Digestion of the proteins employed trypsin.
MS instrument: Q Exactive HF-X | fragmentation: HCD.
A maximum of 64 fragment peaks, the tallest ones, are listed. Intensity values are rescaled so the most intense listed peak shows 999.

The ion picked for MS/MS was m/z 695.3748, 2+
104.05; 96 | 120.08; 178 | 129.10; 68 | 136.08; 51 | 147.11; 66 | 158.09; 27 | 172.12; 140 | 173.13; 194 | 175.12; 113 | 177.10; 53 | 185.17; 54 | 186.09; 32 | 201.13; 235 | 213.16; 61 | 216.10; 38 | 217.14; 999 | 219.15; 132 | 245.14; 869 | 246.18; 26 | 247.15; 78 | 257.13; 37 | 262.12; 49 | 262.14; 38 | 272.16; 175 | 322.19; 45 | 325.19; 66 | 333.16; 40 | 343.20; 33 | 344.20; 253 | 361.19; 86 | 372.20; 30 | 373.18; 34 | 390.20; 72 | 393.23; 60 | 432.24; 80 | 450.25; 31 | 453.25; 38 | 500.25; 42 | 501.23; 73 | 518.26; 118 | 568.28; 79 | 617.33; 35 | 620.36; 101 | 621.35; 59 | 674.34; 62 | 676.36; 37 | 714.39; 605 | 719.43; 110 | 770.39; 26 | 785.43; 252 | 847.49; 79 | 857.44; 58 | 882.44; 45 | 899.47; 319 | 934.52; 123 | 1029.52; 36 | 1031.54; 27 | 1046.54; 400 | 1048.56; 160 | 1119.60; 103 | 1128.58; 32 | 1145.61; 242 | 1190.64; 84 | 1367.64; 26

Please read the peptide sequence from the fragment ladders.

With a charge of 2+, the precursor at m/z 695.3748 amounts to 1388.735 Da as a neutral molecule.

y series | from C-terminus | start H2O + H+ (19.018):
y1 147.11: +128.09 = K
y2 262.14: +115.03 = D
y3 390.20: +128.06 = Q
y4 518.26: +128.06 = Q
y5 617.33: +99.07 = V
y6 714.39: +97.06 = P
y7 785.43: +71.04 = A
y8 899.47: +114.04 = N
y9 1046.54: +147.07 = F
y10 1145.61: +99.07 = V
Gap between the last y ion and the whole peptide (MH+): 244.13 = a gap (could be F + P, or L/I + M, in either order)

b ions, from the N-terminus, starting at a proton (1.007):
b2 245.14: +244.13 = a gap (could be F + P, or L/I + M, in either order)
b3 344.20: +99.06 = V
b 676.36: +332.16 = a gap of unknown composition

Partial sequence: [244.13 Da]VFNAPVQQDK.

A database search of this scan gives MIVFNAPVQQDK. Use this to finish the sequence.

244.13 = MI (calculated 244.125)
Peptide mass: 1388.712 Da (calculated).

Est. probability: 99%
Annotation: [(104.05, "immonium M"), (120.08, "immonium F"), (129.10, "y1-H2O+"), (147.11, "y1+"), (158.09, "internal-NA-CO"), (185.17, "internal-IV-CO"), (186.09, "internal-NA"), (213.16, "internal-IV"), (217.14, "a2+"), (219.15, "internal-VF-CO"), (245.14, "b2+"), (247.15, "internal-VF"), (257.13, "internal-QQ"), (262.14, "y2+"), (325.19, "internal-PVQ"), (333.16, "internal-FNA"), (344.20, "b3+"), (361.19, "internal-VFN"), (373.18, "y3-NH3+"), (390.20, "y3+"), (453.25, "internal-PVQQ"), (500.25, "y4-H2O+"), (501.23, "y4-NH3+"), (518.26, "y4+"), (568.28, "internal-PVQQD"), (617.33, "y5+"), (676.36, "b6+"), (714.39, "y6+"), (785.43, "y7+"), (882.44, "y8-NH3+"), (899.47, "y8+"), (1029.52, "y9-NH3+"), (1046.54, "y9+"), (1145.61, "y10+")]